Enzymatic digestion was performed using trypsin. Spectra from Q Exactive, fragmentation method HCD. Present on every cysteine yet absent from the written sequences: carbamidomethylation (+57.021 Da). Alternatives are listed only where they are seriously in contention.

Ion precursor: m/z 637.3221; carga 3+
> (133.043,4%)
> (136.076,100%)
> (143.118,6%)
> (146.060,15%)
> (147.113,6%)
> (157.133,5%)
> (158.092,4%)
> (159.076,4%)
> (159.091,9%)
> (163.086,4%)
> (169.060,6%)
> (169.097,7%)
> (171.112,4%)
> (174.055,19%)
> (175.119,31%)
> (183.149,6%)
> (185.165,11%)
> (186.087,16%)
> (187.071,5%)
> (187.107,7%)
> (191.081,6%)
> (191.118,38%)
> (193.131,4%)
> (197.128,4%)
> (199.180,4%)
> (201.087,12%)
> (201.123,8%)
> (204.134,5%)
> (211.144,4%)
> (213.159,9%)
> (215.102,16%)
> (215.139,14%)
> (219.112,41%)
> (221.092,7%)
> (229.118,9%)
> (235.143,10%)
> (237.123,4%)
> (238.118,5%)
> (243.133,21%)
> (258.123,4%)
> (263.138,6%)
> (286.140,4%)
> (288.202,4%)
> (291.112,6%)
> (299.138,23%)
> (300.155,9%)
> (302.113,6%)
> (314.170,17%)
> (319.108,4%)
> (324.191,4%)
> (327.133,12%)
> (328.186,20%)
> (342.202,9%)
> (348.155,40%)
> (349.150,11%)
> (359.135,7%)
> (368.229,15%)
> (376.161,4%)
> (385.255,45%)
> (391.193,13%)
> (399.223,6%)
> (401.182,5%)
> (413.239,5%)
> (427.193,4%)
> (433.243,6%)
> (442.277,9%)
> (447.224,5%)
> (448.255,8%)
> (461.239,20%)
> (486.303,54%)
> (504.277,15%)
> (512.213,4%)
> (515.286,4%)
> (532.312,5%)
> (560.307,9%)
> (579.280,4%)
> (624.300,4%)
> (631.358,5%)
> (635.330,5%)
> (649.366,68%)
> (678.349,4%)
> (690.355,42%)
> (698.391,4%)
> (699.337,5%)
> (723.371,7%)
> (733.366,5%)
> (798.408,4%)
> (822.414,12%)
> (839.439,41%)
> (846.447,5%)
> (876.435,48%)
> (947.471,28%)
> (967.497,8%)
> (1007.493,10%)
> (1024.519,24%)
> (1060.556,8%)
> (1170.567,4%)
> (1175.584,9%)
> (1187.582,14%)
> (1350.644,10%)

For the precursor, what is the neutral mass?
1908.944 Da = 3 × (m/z − 1.00728).

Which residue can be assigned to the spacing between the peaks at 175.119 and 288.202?
The match is leucine or isoleucine (L/I): gap 113.083, residue mass 113.084.

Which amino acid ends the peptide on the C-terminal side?
Arginine, i.e. R.

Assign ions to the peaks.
{"136.076": "Y immonium", "649.366": "y_5+", "486.303": "y_4+", "385.255": "y_3+", "219.112": "b_2+", "839.439": "y_6+", "348.155": "b_3+", "191.118": "a_2+", "175.119": "y_1+", "1024.519": "y_8+", "299.138": "internal YY-CO", "243.133": "internal EL", "461.239": "b_4+", "314.170": "internal AEL", "186.087": "internal GQ", "368.229": "y_3-NH3+", "1187.582": "y_9+", "215.139": "internal EL-CO", "327.133": "internal YY", "822.414": "y_6-NH3+", "201.087": "internal AE", "349.150": "internal YGQ", "185.165": "internal LV-CO", "1007.493": "y_8-NH3+", "1350.644": "y_10+", "235.143": "y_4-NH3++", "213.159": "internal LV", "159.091": "W immonium", "560.307": "b_5+", "342.202": "internal ELV", "967.497": "y_7+", "221.092": "internal YG", "723.371": "b_6+", "263.138": "internal VY", "183.149": "internal PL-CO", "433.243": "a_4+", "532.312": "a_5+", "413.239": "internal AELV", "631.358": "y_5-H2O+", "288.202": "y_2+", "193.131": "y_3++", "211.144": "internal PL", "158.092": "y_1-NH3+", "376.161": "internal GQW[Trp->Kynurenin]", "324.191": "internal ELV-H2O", "512.213": "internal YYGQ"}

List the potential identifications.
FAELVYYGQW[Trp->Kynurenin]YTPLR
Match confidence: very likely

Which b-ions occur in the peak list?
b2, b3, b4, b5 and b6.

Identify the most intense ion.
m/z 136.076 is Y immonium: the immonium ion of tyrosine.